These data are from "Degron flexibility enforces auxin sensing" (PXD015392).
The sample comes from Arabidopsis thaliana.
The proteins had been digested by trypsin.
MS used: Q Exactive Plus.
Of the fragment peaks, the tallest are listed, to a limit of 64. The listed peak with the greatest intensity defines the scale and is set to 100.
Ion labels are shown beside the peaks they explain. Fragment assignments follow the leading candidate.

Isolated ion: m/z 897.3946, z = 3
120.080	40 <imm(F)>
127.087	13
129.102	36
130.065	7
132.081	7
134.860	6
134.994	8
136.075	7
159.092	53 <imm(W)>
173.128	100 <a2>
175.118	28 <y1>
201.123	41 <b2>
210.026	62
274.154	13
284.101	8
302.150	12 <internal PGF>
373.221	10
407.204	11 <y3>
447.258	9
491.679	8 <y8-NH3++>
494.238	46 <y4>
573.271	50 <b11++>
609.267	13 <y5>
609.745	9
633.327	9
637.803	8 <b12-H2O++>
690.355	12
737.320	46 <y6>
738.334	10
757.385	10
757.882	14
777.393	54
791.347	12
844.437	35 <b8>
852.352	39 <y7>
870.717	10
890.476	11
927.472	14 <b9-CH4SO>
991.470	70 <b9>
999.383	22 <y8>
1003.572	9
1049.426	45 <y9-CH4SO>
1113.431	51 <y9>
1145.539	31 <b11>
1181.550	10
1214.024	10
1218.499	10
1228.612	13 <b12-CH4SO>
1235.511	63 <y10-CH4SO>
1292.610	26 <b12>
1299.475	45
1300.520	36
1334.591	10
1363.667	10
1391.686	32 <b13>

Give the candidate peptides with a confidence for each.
{"TVAGPRFDM[Oxidation]PGFVWNM[Oxidation]DQDSTMR": "99%"}